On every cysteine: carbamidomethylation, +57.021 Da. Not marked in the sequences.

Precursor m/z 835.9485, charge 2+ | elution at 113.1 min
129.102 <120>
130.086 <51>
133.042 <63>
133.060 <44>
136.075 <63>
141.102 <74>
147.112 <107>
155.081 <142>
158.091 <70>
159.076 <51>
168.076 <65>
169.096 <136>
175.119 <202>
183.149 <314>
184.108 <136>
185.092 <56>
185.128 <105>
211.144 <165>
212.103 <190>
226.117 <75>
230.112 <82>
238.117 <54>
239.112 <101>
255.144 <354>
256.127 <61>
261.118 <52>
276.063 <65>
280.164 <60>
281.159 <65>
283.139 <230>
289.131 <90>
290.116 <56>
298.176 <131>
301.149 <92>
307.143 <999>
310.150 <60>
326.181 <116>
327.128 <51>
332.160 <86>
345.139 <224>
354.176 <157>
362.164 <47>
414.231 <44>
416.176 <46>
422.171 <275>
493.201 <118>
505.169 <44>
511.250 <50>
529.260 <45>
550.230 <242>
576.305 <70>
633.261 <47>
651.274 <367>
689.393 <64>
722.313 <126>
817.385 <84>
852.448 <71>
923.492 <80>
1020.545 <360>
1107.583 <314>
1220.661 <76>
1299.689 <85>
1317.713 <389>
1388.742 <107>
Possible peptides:
1. AGT(-18.01)AAPISPAYLTSAAAR, 30%
2. something unlisted, 70%
Peak annotations:
m/z 1317.713: y13
m/z 1020.545: y10
m/z 255.144: a4
m/z 1107.583: y11
m/z 283.139: b4
m/z 175.119: y1
m/z 212.103: b3
m/z 354.176: b5
m/z 184.108: a3
m/z 298.176: int. PIS
m/z 326.181: a5
m/z 1388.742: y14
m/z 301.149: int. SAAA
m/z 332.160: int. PAY
m/z 230.112: int. SAA
m/z 923.492: y9
m/z 1220.661: y12
m/z 226.117: int. T(-18.01)AA
m/z 852.448: y8
m/z 158.091: y1-NH3
m/z 576.305: y6
m/z 689.393: y7
m/z 136.075: immonium Y
m/z 256.127: int. SPA
m/z 280.164: int. PIS-H2O
m/z 238.117: int. SPA-H2O

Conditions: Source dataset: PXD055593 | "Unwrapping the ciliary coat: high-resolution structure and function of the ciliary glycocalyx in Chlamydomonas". Origin (species): Chlamydomonas reinhardtii. Isolated cilia lysed in Tris/SDS buffer with sonication, 60 µg protein digested with trypsin and desalted; nano-LC on a 50 cm C18 column, Q Exactive HF, in-source collision-induced dissociation MS/MS for N-glycopeptide identification. Sample conditions: strain: M32; genotype: wild type; material: isolated cilia. Proteins were cut into peptides with trypsin. Mass spectrometer Q Exactive HF, fragmentation HCD.